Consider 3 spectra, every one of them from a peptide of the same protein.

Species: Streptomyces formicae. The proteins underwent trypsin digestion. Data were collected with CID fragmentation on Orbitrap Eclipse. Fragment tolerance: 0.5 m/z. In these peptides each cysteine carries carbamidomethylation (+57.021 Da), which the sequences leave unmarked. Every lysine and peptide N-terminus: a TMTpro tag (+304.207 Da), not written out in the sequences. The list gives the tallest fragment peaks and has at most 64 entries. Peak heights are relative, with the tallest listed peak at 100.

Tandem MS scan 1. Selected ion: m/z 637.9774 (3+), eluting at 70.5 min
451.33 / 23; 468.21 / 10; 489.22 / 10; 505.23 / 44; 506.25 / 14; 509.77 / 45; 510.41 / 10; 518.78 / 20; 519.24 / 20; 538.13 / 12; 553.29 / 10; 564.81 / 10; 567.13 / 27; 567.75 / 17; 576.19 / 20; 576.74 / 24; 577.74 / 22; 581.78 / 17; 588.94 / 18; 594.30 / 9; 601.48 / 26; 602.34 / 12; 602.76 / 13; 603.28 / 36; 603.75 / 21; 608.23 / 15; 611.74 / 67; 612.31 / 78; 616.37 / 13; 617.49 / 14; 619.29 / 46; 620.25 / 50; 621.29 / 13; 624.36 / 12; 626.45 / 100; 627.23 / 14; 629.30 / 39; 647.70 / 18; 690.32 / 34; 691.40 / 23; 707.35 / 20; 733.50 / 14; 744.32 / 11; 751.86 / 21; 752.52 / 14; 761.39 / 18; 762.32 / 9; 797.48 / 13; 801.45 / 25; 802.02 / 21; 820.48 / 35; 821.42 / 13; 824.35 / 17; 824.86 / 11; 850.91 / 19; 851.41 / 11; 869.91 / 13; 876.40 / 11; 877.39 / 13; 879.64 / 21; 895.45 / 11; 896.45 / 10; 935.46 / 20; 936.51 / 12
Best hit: WDTLDTDAANGCIR [secure, 99%]
Interpreted peaks:
505.23	y4
619.29	y5
690.32	y6
761.39	y7
876.40	y8
489.22	y9²⁺
603.28	y11²⁺
707.35	b3
820.48	b4
935.46	b5
611.74	b8²⁺
506.25	y4 iso1
762.32	y7 iso1
821.42	b4 iso1
936.51	b5 iso1

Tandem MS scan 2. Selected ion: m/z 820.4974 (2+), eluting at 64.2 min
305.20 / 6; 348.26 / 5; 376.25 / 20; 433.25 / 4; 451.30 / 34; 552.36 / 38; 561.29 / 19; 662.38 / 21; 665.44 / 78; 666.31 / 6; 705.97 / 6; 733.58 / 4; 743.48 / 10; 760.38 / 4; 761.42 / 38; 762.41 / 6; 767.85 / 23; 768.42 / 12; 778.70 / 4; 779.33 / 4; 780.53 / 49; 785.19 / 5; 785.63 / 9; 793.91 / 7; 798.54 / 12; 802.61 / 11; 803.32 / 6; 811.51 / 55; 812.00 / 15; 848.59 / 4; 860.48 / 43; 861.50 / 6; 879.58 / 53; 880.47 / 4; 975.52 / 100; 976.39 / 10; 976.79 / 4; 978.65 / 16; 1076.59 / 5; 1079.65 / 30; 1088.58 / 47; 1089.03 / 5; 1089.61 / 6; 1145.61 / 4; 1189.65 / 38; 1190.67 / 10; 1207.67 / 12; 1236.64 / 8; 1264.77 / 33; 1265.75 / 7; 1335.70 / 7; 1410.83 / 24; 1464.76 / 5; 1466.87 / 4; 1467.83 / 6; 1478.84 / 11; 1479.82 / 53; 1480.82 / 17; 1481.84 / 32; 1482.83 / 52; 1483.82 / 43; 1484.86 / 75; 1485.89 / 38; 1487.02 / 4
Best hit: AGQTVVDITK [secure, 99%]
Interpreted peaks:
451.30	y1
552.36	y2
665.44	y3
780.53	y4
879.58	y5
978.65	y6
1079.65	y7
1207.67	y8
1264.77	y9
376.25	b1
561.29	b3
662.38	b4
761.42	b5
860.48	b6
975.52	b7
1088.58	b8
1189.65	b9
743.48	b5-H2O
348.26	a1
811.51	precursor-H2O²⁺
666.31	y3 iso1
880.47	y5 iso1
976.39	b7 iso1
1265.75	y9 iso1

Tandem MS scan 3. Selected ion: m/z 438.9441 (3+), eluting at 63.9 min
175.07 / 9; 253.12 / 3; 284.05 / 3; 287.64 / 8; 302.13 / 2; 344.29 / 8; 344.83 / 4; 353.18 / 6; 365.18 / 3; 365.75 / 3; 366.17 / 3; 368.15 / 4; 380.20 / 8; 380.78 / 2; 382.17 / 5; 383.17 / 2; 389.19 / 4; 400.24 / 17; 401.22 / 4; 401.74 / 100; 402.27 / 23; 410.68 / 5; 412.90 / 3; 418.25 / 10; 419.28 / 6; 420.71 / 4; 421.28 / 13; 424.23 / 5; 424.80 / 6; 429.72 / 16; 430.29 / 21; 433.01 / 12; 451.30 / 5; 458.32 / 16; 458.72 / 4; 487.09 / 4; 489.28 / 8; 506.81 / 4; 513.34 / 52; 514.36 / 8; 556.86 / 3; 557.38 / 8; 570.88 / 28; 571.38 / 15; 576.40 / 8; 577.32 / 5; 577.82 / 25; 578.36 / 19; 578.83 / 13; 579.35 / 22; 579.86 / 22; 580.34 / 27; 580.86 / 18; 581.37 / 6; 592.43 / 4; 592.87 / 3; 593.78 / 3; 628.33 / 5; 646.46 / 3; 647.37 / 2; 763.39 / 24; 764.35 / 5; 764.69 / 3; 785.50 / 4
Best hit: IRIDIPQR [secure, 99%]
Interpreted peaks:
175.07	y1
400.24	y3
513.34	y4
628.33	y5
418.25	b1
287.64	b2²⁺
401.74	b4²⁺
458.32	b5²⁺
570.88	b7²⁺
557.38	b2-NH3
433.01	precursor-H2O³⁺
401.22	y3 iso1
514.36	y4 iso1

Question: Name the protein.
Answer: Dihydroxy-acid dehydratase (ilvD, A0A291QDH3).

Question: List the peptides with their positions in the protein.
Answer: AGQTVVDITK (237-246), WDTLDTDAANGCIR (403-416), IRIDIPQR (553-560).

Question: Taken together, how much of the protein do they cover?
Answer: Coverage = 32/617 residues = 5%.